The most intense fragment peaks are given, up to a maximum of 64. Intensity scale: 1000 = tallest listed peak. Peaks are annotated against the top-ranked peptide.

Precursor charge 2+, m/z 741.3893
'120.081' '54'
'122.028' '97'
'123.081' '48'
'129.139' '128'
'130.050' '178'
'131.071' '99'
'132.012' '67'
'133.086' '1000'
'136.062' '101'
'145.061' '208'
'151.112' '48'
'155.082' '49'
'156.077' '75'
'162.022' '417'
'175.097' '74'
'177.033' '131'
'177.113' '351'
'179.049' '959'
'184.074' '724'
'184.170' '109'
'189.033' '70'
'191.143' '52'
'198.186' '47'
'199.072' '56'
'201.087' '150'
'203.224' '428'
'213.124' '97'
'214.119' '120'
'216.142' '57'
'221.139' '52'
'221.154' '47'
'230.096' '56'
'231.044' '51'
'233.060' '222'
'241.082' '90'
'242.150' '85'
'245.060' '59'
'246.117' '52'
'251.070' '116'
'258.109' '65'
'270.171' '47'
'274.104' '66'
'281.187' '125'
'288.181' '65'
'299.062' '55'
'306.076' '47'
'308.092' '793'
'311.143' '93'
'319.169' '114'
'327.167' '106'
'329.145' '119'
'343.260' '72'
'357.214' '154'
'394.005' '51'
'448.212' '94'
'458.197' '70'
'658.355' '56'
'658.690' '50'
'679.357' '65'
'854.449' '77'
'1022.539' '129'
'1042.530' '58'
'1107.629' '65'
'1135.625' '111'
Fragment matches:
m/z 1042.530: y10
m/z 213.124: b2
m/z 327.167: b3
m/z 854.449: b8
m/z 1022.539: b10
m/z 1135.625: b11
m/z 201.087: y2-H2O
m/z 329.145: y3-H2O
m/z 1107.629: a11
Sequences that fit:
#1 (+42.01)-AVNLSRNGPALQEA [very likely]
Share of listed intensity explained: 10% | Bonds covered: 6 of 13 | Observed mass: 1480.764 Da

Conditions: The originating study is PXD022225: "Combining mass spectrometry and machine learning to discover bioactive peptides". This sample is of Mus musculus origin. Sample conditions: material: liver; strain: C57BL/KS; genotype: Lepr db/+; health: lean control; time: age 15 weeks. Prep note: protease digestion skipped. Peptides were fragmented with HCD.